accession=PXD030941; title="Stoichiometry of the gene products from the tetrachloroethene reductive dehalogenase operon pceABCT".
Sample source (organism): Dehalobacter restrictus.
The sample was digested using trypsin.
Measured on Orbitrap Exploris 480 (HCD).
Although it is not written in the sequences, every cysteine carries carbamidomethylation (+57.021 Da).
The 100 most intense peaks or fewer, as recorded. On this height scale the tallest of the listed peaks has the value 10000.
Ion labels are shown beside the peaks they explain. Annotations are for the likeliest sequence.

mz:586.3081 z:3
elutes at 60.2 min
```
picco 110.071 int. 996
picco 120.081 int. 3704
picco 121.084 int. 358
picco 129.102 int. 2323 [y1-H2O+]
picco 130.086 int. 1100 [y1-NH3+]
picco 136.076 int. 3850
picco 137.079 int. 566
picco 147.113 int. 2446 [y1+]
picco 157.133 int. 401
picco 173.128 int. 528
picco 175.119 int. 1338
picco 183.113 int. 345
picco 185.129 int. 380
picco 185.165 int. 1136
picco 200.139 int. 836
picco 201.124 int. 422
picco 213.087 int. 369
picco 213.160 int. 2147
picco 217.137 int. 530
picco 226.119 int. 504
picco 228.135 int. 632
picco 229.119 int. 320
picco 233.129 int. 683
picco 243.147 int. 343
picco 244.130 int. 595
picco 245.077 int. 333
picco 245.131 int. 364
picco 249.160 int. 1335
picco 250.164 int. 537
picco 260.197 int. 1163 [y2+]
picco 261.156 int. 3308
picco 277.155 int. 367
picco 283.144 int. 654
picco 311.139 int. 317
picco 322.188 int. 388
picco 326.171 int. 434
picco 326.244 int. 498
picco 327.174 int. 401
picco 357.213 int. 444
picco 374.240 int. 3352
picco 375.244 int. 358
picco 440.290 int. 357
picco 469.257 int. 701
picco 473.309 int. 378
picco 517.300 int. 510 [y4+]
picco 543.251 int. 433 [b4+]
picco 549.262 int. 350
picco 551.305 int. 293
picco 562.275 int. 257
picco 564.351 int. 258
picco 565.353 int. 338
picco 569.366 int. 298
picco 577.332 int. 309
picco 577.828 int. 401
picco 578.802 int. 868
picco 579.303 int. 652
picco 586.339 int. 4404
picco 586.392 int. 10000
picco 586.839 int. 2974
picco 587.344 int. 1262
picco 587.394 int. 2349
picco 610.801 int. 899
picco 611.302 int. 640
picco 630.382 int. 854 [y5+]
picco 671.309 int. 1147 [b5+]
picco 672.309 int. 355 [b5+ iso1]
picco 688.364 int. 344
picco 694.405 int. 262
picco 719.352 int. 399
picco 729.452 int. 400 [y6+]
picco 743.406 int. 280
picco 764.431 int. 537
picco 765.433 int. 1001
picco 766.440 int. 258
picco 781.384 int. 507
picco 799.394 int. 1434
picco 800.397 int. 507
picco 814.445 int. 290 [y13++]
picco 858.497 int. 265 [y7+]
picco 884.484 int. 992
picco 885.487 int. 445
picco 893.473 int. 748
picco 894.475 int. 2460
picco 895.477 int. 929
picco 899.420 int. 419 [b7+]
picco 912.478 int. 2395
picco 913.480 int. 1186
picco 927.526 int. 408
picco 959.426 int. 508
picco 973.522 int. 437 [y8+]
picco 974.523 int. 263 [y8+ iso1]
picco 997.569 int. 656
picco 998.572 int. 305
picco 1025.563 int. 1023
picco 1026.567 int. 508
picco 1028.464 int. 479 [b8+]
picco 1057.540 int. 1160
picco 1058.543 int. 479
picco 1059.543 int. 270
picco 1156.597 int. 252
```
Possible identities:
#1 ERQEQIDEVIEQLK	0.90
Modified residues: none
Elemental formula: C74H125N21O28
Theoretical neutral mass: 1755.9003 Da
Bonds covered: 10 of 13
Protein: GTP diphosphokinase (GQ588_08920, A0A857DK40)
Order not shown by the fragments: R2-E4, E11-Q12